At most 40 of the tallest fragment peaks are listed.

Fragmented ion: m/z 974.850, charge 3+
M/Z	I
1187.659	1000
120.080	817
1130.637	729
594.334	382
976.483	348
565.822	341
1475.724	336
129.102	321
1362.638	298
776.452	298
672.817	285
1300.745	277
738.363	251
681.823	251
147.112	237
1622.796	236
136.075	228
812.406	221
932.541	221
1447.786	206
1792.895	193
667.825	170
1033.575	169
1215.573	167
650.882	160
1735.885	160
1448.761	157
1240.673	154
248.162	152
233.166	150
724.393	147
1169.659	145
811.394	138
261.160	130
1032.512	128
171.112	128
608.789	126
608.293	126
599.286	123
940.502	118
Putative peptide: AGLSDPNRPYGSFLFLGPTGVGKTELTK
Match confidence: strong, 90%
Lower-ranked matches: none close
Chemical formula: C133H208N34O40
Bond coverage: 12 of 27
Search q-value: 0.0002
Residues the ladder does not order: A1-R8, P9-S12, G20-V21, G22-L26
Annotated peaks: y(12) = 1187.659 | F immonium = 120.080 | y(11) = 1130.637 | y(12)^2+ = 594.334 | y(11)^2+ = 565.822 | b(14) = 1475.724 | y(1)-18 = 129.102 | b(13) = 1362.638 | y(7) = 776.452 | b(13)-18^2+ = 672.817 | y(13) = 1300.745 | b(14)^2+ = 738.363 | b(13)^2+ = 681.823 | y(1) = 147.112 | b(15) = 1622.796 | Y immonium = 136.075 | y(9) = 932.541 | b(17) = 1792.895 | y(10) = 1033.575 | b(12) = 1215.573 | y(13)^2+ = 650.882 | b(16) = 1735.885 | y(2) = 248.162 | int. FL-28 = 233.166 | y(12)-18 = 1169.659 | b(8) = 811.394 | int. FL = 261.160 | int. GL = 171.112 | b(12)^2+ = 608.293 | b(12)-18^2+ = 599.286

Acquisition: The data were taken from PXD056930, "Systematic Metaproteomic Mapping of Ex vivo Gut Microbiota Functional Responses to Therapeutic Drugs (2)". Sample details: organism: human gut metagenome; material: feces (ex vivo cultured gut microbiota). Protein digestion was performed with trypsin. Precursors were fragmented using HCD; instrument: Orbitrap Exploris 480.